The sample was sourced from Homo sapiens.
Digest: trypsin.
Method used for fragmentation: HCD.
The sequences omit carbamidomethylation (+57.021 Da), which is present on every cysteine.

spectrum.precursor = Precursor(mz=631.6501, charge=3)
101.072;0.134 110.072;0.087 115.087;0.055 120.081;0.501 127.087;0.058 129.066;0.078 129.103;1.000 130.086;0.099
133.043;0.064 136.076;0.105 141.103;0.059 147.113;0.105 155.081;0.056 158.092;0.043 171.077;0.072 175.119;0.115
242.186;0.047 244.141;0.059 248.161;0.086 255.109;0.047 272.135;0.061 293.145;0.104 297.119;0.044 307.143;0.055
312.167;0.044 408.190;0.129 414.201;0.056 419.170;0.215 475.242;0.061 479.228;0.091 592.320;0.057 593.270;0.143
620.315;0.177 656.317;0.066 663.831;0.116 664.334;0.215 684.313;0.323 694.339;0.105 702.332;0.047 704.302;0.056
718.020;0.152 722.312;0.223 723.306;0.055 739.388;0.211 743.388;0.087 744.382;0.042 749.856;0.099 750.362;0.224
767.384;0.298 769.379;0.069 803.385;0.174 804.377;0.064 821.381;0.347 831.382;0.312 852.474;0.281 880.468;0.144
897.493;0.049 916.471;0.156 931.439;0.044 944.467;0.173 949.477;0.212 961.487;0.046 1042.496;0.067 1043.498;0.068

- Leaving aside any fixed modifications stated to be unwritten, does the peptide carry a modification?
  Modified: yes (oxidation on M3).

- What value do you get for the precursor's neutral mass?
  Mass (neutral) 1891.928 Da, computed as (m/z − 1.00728) × 3.

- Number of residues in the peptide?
  Residue count: 16.

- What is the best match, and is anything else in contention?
  RDM(+15.99)PPAFIKVENACTK 99%

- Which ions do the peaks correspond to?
  immonium F at 120.081 | y1-18 at 129.103 | y1-17 at 130.086 | immonium C(cam) at 133.043 | y1 at 147.113 | internal-IK at 242.186 | a2 at 244.141 | y2 at 248.161 | b2-17 at 255.109 | b2 at 272.135 | b5^2 at 307.143 | y3 at 408.190 | internal-VENA at 414.201 | b3 at 419.170 | y8^2 at 475.242 | y4 at 479.228 | y5 at 593.270 | b6-64 at 620.315 | a6 at 656.317 | b6 at 684.313 | y6-18 at 704.302 | y6 at 722.312 | b7-64 at 767.384 | a7 at 803.385 | y7 at 821.381 | b7 at 831.382 | b8-64 at 880.468 | a8 at 916.471 | b8 at 944.467 | y8 at 949.477

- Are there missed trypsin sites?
  2, namely after R1 and K9.

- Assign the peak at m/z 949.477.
  At m/z 949.477: y8, corresponding to the last 8 residues (KVENACTK), charge 1+.

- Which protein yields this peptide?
  Vinculin (VCL, P18206), residues 72 to 87.

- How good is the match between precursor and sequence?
  Calculation gives m/z 631.6501, hence an error of 0.0 ppm.